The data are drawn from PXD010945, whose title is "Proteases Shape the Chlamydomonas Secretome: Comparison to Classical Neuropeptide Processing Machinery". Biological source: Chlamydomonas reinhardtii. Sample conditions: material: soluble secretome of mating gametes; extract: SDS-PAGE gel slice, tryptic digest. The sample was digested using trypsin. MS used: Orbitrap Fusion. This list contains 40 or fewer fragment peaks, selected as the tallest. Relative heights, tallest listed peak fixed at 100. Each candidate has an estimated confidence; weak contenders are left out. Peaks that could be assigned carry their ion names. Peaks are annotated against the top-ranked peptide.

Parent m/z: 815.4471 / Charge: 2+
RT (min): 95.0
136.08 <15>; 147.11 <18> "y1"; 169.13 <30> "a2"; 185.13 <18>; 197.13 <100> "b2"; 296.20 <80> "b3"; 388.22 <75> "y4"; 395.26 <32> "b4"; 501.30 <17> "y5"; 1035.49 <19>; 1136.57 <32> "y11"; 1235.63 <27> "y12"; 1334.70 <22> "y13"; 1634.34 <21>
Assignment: VPVVVTGDFNTLPGSK
Posterior probability: 0.99
Elemental formula: C74H120N18O23; Calculated mass: 1628.8774 Da; Cleavages seen: 7 of 15; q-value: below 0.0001; Species: Chlamydomonas reinhardtii; Observed mass: 1628.880 Da; Order not fixed by the main ion series: V1-P2, T6-T11, P13-S15